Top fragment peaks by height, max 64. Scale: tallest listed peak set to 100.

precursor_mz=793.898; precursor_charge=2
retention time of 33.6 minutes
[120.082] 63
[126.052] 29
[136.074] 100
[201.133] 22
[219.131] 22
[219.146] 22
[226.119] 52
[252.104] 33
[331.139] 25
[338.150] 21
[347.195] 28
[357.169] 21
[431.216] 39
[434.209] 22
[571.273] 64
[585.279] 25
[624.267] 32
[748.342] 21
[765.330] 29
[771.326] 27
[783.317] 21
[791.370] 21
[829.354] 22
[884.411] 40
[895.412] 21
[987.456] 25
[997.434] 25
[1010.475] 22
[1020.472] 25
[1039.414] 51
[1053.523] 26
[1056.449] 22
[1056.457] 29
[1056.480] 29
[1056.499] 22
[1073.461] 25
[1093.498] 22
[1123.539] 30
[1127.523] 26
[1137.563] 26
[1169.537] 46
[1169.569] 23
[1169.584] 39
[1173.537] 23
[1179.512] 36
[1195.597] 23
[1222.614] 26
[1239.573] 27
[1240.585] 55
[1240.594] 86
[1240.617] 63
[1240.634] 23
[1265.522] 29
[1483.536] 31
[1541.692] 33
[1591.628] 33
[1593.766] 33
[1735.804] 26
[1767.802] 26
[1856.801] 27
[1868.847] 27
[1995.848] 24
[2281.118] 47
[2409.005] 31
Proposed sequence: SDGLHNFIDGLAIGAS
Confidence: 0.85
Next best: PQDMDKNLNAIQTV 0.10
Another sequence also explains some of the peaks.
Formula: C69H107N19O24 | Calculated mass: 1585.7736 Da | Backbone bonds with an ion: 5 of 15 | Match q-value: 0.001 | Protein: Metal cation symporter ZIP14 (SLC39A14, Q15043) | Organism: Homo sapiens | Stretches of unproven order: S1-N6, F7-I8, D9-G10, I13-S16
Annotated peaks for the leading candidate: b12 1240.594 | F immonium 120.082 | b8 884.411 | b6 624.267 | b10 1056.480 | y4 347.195 | b11++ 585.279 | b11 1169.569 | b8-NH3++ 434.209

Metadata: Sample source (organism): Homo sapiens. Conditions of this sample: run type: fraction series; strain: IHW09061; material: HLA-homozygous B lymphoblastoid cells; medium: RPMI with 15% fetal bovine serum and sodium pyruvate; extract: HLA-DQ-bound peptides (SPVL3 antibody affinity eluate); fraction: RP-HPLC fraction 24. Was there a digestion step? No, the peptides were measured without protease treatment. Measurements were performed with TripleTOF 5600 as the instrument.